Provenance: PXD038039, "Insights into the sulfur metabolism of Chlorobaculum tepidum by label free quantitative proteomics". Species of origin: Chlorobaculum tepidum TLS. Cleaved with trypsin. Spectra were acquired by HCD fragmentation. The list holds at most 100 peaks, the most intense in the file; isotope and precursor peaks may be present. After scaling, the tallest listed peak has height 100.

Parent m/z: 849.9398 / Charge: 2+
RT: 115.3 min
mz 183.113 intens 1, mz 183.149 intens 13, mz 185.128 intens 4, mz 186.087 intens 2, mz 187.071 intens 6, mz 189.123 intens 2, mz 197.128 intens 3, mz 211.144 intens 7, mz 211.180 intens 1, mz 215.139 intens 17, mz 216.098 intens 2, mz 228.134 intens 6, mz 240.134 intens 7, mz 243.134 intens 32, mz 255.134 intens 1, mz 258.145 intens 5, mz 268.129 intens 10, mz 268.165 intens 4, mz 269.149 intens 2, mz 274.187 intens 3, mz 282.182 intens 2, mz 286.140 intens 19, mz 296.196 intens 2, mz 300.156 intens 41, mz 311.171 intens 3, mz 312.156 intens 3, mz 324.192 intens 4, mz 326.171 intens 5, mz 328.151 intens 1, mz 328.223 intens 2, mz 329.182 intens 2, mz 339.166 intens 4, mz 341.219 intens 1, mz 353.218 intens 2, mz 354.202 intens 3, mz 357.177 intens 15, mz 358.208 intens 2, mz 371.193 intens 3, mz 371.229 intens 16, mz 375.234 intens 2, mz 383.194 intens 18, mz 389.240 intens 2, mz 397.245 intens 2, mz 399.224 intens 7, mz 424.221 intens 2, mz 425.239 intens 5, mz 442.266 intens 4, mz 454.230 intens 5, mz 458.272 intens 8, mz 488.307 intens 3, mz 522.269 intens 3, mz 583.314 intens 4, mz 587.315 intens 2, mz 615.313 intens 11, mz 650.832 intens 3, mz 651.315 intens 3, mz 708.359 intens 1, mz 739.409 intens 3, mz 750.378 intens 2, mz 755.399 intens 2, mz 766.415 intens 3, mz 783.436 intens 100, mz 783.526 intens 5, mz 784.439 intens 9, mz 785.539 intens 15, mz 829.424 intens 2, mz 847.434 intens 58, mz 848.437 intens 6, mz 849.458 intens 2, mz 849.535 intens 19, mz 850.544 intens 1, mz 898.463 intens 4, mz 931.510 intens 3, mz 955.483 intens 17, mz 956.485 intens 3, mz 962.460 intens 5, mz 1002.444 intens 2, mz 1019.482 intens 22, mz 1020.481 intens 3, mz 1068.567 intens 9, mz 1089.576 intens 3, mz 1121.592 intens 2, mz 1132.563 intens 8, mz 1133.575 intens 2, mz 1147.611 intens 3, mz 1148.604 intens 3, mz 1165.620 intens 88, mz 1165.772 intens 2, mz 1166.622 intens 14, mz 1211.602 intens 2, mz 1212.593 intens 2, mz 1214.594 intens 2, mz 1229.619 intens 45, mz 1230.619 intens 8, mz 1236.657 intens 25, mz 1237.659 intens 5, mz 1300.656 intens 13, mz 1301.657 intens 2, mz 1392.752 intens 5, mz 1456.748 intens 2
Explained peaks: 274.187: y2 | 375.234: y3 | 522.269: y4 | 651.315: y5 | 750.378: y6 | 847.434: y7 | 962.460: y8 | 1019.482: y9 | 1132.563: y10 | 1229.619: y11 | 615.313: y11++ | 1300.656: y12 | 650.832: y12++ | 1456.748: y14 | 243.134: b2 | 300.156: b3 | 399.224: b4 | 358.208: y3-NH3 | 458.272: y4-CH4SO | 587.315: y5-CH4SO | 783.436: y7-CH4SO | 829.424: y7-H2O | 898.463: y8-CH4SO | 955.483: y9-CH4SO | 1068.567: y10-CH4SO | 1165.620: y11-CH4SO | 1211.602: y11-H2O | 1212.593: y11-NH3 | 583.314: y11-CH4SO++ | 1236.657: y12-CH4SO | 1392.752: y14-CH4SO | 215.139: a2 | 371.229: a4 | 228.134: int. GVA | 268.129: int. EGV-H2O | 268.165: int. VAP | 282.182: int. APL | 286.140: int. EGV | 312.156: int. DPV | 326.171: int. PVE | 357.177: int. EGVA | 383.194: int. PLGD | 784.439: y7-CH4SO M+1 | 848.437: y7 M+1 | 956.485: y9-CH4SO M+1 | 1020.481: y9 M+1 | 1133.575: y10 M+1 | 1166.622: y11-CH4SO M+1 | 1230.619: y11 M+1 | 1237.659: y12-CH4SO M+1 | 1301.657: y12 M+1
Putative peptide: IEGVAPLGDPVEM[Oxidation]TVR (0.99)
Modified residues: oxidation on M13
Chemical formula: C73H123N19O25S
Theoretical neutral mass: 1697.8658 Da
Error: -0.5 ppm
Explained intensity: 80%
Cleavages seen: 13 of 15
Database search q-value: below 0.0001
Protein: Ferrous iron transport protein A (feoA-1, Q8KBP2)
Protein positions: 40-55
Neutral mass: 1697.865 Da
Order taken from the database: I1-E2, V15-R16